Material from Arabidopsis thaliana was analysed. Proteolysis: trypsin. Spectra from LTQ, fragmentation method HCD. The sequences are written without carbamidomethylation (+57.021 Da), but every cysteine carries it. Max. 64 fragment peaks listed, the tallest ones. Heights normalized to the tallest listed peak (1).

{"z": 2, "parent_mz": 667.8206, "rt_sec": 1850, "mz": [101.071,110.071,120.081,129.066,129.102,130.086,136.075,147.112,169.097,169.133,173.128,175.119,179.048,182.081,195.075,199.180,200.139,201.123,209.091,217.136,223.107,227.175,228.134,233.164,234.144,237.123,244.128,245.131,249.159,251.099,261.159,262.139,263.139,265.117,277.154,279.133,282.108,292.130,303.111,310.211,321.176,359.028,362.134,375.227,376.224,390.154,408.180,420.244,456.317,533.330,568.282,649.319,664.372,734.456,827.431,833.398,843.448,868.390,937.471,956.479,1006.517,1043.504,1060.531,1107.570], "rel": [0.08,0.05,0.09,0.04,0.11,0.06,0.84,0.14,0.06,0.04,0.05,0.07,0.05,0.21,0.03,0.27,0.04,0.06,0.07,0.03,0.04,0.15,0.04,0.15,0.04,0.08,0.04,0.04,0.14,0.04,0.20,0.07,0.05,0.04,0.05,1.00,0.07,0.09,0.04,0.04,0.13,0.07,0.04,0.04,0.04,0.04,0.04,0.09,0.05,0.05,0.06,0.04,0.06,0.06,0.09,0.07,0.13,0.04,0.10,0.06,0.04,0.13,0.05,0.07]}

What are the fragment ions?
147.112 (y1+ +K), 234.144 (y2+ +S), 321.176 (y3+ +S), 420.244 (y4+ +V), 533.330 (y5+ +I), 664.372 (y6+ +M), 827.431 (y7+ +Y), 956.479 (y8+ +E), 1043.504 (y9+ +S), 129.066 (b2+ +GA), 292.130 (b3+ +Y), 129.102 (y1-H2O+), 130.086 (y1-NH3+), 101.071 (a2+), 136.075 (Imm-Y)

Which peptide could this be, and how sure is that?
GAYSEYMIVSSK
Confidence in the match: near certain

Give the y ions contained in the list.
y1, y2, y3, y4, y5, y6, y7, y8 and y9.

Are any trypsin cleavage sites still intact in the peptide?
None present.